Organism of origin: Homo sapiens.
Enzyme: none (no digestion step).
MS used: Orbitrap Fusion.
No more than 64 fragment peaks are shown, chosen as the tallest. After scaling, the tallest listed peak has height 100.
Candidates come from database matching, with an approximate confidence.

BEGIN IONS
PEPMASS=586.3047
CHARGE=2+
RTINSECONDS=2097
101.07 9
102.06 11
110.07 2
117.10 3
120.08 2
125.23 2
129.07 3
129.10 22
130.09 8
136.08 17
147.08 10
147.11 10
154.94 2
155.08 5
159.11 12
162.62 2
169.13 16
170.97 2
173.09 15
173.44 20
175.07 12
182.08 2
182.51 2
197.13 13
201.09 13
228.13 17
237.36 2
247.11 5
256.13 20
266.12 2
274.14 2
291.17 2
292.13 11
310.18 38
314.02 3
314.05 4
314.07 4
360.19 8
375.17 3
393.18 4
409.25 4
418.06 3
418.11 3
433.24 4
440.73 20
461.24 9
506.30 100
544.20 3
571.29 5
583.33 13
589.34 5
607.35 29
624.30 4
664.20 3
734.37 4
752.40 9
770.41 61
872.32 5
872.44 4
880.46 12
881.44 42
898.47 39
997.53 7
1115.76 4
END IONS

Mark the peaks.
101.07 imm. Q
129.10 y(1)-H2O
130.09 y(1)-NH3
136.08 imm. Y
147.08 a(2)
147.11 y(1)
169.13 internal PV-CO
175.07 b(2)
197.13 internal PV
228.13 internal VQ
256.13 b(3)-H2O
274.14 b(3)
292.13 internal QY
310.18 y(2)
360.19 internal PVY
375.17 internal QYT-H2O
393.18 internal QYT
409.25 y(3)
440.73 y(7)-H2O^2
461.24 internal YTPV
506.30 y(4)
607.35 y(5)
752.40 y(6)-H2O
770.41 y(6)
880.46 y(7)-H2O
881.44 y(7)-NH3
898.47 y(7)
997.53 y(8)

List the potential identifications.
SSVQYTPVYK
How sure: 99%
Could also be: -

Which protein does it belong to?
DENN domain-containing protein 1B (DENND1B, Q6P3S1), residues 480 to 489.

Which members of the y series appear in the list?
y1, y2, y3, y4, y5, y6, y7 and y8.